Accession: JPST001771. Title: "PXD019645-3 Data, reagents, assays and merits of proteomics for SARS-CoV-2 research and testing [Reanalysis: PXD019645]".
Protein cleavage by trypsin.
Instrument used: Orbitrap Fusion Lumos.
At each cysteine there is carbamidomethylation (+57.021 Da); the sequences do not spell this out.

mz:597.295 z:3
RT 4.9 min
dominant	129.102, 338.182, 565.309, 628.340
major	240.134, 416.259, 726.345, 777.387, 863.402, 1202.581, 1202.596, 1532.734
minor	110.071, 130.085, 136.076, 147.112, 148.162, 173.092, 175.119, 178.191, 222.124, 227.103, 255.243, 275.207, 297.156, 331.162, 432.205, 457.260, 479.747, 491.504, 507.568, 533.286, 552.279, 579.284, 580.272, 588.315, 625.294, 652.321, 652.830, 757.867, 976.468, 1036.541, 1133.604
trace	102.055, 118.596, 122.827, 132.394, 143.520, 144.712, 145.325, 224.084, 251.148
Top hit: EKGTATPELHTATDYR
Conf.: very strong, 99%
Modifications: none | Backbone bonds with an ion: 8 of 15 | Stretches of unproven order: E1-K2, G3-A5, P7-L9, A12-D14
Fragment annotation:
- y2, 338.182
- y6, 726.345
- y10, 1202.581
- y7, 863.402
- b2-H2O, 240.134
- y14, 1532.734
- imm(H), 110.071
- y5, 625.294
- y1, 175.119
- internal PE, 227.103
- y11^2+, 652.321
- y14-H2O^2+, 757.867
- internal GTAT, 331.162
- b3-H2O, 297.156
- y7^2+, 432.205
- internal TA, 173.092
- imm(Y), 136.076
- internal LH, 251.148
- a1, 102.055